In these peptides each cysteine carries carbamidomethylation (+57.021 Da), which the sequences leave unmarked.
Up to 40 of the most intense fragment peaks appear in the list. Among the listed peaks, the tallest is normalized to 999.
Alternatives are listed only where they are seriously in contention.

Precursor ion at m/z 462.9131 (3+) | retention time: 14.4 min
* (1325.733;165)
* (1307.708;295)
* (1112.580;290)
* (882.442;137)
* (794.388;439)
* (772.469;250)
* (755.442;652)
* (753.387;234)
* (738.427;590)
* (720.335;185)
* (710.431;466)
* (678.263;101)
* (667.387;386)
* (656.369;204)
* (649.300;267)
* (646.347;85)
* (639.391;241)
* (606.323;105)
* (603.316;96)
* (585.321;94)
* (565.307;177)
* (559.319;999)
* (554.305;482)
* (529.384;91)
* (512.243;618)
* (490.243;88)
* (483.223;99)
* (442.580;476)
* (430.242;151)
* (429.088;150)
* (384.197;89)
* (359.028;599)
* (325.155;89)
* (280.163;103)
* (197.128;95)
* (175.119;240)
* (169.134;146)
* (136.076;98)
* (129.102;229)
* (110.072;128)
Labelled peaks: 175.119 -> y1 +R | 512.243 -> y4 +SYS | 649.300 -> y5 +H | 325.155 -> y5++ | 720.335 -> y6 +A | 384.197 -> b3 +(fo)-RAQ | 554.305 -> b5 +LG | 667.387 -> b6 +L | 738.427 -> b7 +A | 639.391 -> a6 | 710.431 -> a7 | 110.072 -> Imm-H | 136.076 -> Imm-Y
Match: (fo)-RAQLGLAHSYSR
Confidence: likely
Precursor neutral mass: 1385.717 Da

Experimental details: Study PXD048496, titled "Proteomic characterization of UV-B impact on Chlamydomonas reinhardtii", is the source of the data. Organism(s): Chlamydomonas reinhardtii. Sample details: material: cells, membrane-enriched pellet; treatment: UV-B; time: 16 h; medium: High Salt Medium. enzyme=trypsin. Mass spectrometer: Q Exactive HF.